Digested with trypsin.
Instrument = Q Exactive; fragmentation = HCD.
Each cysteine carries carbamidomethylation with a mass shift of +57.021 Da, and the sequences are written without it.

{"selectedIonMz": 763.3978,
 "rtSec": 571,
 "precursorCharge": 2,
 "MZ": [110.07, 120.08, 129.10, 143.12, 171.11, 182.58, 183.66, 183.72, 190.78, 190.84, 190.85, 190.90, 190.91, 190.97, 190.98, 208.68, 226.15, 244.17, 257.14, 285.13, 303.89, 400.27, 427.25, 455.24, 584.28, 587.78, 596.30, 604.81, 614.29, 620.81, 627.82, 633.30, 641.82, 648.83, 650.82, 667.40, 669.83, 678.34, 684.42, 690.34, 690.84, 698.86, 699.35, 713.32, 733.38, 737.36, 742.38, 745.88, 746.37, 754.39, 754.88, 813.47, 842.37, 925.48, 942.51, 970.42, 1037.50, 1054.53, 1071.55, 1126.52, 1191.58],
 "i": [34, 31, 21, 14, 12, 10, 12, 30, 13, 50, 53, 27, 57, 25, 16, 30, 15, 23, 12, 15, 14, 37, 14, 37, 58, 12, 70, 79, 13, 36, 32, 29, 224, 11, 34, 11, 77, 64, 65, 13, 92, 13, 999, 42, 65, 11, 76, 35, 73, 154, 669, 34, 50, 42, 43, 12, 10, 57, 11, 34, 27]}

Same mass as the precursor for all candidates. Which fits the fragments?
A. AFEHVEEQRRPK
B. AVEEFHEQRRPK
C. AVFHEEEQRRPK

Result: C, AVFHEEEQRRPK. For the b and y ions, the match counts are 12 for A, 12 for B and 17 for C.

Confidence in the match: 99%
Assignments:
mz,ion
244.17,y2
400.27,y3
684.42,y5
813.47,y6
942.51,y7
1071.55,y8
604.81,y9^2
678.34,y10^2
171.11,b2
455.24,b4
584.28,b5
713.32,b6
842.37,b7
970.42,b8
1126.52,b9
641.82,b10^2
690.34,b11^2
129.10,y1-18
226.15,y2-18
667.40,y5-17
925.48,y7-17
1054.53,y8-17
1191.58,y9-17
596.30,y9-17^2
669.83,y10-17^2
633.30,b10-17^2
143.12,a2
427.25,a4
754.39,p-18^2
754.88,p-17^2
257.14,internal FH-28
285.13,internal FH
110.07,imm. H
120.08,imm. F